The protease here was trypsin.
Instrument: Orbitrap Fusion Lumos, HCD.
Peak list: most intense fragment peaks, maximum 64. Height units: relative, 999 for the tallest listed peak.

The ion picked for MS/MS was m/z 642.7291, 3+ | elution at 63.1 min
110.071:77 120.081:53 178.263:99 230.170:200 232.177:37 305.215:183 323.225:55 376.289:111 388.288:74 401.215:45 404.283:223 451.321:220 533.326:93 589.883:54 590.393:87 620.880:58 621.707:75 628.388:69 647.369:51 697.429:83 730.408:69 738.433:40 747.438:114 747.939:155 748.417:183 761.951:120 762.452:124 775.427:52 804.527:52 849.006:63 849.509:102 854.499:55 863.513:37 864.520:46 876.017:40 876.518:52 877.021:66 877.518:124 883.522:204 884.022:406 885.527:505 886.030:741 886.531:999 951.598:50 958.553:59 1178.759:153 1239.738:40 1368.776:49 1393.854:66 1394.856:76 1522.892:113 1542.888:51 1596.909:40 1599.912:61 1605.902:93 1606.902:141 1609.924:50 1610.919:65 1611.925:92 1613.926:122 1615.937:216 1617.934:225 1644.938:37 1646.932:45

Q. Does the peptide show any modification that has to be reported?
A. Modified: yes (a TMTpro tag on the N-terminus and a TMTpro tag on K12).

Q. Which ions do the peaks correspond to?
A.
ion	m/z
b1	404.28
y1	451.32
b5	748.42
intact tag	305.22
y7	1178.76
y11^2+ 13C	762.45
y11^2+	761.95
y11	1522.89
a1	376.29
b2	533.33
y2-NH3	590.39
y10^2+	697.43
y10 13C	1394.86
b5-H2O	730.41
y10	1393.85
b7	958.55
y7^2+	589.88
imm F	120.08
y4-NH3	804.53
b4	647.37
y5-NH3	951.60
b11^2+	738.43

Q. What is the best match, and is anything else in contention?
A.
#1 [TMTpro]-VEGGTPLFTLRK[TMTpro] | 99%

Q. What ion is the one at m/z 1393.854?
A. m/z 1393.854 is identified as y10, representing the last 10 residues (GGTPLFTLRK), charge 1+.

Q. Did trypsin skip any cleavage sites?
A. n = 1; after R11.